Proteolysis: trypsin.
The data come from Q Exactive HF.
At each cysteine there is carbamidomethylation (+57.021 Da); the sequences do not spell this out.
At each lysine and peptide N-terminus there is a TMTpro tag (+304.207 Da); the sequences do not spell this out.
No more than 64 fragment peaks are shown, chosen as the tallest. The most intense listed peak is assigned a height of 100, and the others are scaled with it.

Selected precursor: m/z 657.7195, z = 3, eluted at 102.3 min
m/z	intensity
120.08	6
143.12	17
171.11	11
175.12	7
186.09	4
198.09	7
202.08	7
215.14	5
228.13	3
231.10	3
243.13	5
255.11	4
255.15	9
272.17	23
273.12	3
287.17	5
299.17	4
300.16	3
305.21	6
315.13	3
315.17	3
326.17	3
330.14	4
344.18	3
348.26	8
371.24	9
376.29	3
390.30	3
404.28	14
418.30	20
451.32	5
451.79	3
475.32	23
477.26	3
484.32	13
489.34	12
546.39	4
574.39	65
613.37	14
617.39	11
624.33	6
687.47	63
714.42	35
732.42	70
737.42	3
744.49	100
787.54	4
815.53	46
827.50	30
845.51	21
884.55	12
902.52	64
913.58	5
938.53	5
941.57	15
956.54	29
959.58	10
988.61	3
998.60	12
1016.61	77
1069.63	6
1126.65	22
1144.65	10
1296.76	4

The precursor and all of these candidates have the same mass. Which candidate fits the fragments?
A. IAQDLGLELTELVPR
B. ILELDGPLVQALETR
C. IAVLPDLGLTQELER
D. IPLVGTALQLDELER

IAQDLGLELTELVPR, choice A.

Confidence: confident, 99%
Ions assigned: 143.12: internal-LG-CO, 171.11: internal-LG, 175.12: y1, 215.14: internal-LT, 231.10: internal-TE, 243.13: internal-LE, 255.15: y2-NH3, 272.17: y2, 300.16: internal-GLE, 305.21: tag ion, 315.13: internal-AQD, 326.17: internal-ELT-H2O, 344.18: internal-ELT, 371.24: y3, 390.30: a1, 418.30: b1, 484.32: y4, 489.34: b2, 613.37: y5, 617.39: b3, 714.42: y6, 732.42: b4, 827.50: y7, 845.51: b5, 902.52: b6, 938.53: y8-H2O, 956.54: y8, 1069.63: y9, 1126.65: y10, 1144.65: b8